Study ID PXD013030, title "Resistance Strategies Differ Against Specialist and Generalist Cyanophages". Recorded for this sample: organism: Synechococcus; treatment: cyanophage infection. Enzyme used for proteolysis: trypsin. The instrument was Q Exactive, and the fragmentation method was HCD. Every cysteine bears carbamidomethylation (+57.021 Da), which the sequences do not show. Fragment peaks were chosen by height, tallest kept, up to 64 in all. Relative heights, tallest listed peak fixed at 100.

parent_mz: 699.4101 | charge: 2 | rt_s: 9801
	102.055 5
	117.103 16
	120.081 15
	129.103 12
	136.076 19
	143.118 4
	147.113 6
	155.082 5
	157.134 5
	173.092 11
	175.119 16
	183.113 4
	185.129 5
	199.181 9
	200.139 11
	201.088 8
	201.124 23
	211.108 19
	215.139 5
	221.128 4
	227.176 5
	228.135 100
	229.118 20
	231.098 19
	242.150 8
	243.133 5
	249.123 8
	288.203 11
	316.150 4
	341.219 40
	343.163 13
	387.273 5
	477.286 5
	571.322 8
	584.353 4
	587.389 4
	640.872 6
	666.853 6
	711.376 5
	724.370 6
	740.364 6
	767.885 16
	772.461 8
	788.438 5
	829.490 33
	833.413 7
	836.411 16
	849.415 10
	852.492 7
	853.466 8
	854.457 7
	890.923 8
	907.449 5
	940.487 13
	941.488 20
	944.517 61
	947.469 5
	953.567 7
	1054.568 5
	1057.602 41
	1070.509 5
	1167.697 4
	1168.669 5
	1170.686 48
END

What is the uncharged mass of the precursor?
1396.806 Da, calculated as (m/z − 1.00728) × 2.

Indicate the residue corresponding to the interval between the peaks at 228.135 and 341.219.
A residue mass of 113.084, that of leucine or isoleucine (L/I), matches the observed gap of 113.084.

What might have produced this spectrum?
{"VQLLDGGQSLVLR": "99%"}

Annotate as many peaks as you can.
mz,ion
175.12,y1
183.11,internal-SL-18
199.18,internal-LL-28
200.14,a2
201.12,internal-SL
211.11,b2-17
227.18,internal-LL
228.14,b2
229.12,internal-LD
242.15,internal-QL
288.20,y2
341.22,b3
343.16,internal-LDGG
387.27,y3
587.39,y5
640.87,y12-18^2
772.46,y7
829.49,y8
944.52,y9
1057.60,y10
1170.69,y11

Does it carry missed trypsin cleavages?
The peptide contains none.

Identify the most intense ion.
The annotation at m/z 228.135 is b2, which stands for the first 2 residues (VQ), charge 1+.

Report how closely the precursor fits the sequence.
The m/z calculates to 699.4092, so the error is +1.3 ppm.